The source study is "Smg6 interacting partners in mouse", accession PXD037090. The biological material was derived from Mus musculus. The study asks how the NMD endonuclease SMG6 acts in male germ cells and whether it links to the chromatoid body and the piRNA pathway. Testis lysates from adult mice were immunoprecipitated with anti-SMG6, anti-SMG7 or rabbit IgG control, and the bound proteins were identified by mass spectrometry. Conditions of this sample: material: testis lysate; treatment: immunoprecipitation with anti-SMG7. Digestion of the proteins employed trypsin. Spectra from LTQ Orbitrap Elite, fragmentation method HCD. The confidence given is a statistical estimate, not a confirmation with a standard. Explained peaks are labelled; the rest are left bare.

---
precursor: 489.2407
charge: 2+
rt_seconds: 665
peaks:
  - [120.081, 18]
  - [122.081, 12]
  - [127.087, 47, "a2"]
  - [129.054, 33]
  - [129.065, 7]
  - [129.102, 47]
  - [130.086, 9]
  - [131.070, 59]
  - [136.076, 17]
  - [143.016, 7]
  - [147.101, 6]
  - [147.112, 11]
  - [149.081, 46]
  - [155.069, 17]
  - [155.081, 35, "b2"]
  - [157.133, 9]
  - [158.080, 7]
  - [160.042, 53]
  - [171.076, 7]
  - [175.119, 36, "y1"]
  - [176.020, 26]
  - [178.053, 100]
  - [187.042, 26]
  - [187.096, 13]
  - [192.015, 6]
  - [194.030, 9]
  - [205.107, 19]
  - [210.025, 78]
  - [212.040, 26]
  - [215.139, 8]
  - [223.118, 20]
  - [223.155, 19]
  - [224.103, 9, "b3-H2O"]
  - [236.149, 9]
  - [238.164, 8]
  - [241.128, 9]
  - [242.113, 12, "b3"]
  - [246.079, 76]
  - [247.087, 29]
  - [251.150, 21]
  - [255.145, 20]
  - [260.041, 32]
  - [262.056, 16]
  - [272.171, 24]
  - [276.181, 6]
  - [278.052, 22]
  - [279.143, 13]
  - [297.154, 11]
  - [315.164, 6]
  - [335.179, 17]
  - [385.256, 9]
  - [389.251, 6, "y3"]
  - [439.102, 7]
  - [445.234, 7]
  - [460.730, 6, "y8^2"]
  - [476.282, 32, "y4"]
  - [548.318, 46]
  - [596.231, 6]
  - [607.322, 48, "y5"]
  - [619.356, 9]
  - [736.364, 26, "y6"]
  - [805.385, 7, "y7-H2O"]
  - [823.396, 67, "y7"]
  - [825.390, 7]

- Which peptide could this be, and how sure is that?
  GPSEMSTIR
Match confidence: 0.99

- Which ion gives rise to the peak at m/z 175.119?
  m/z 175.119: y1, the last residue (R), charge 1+.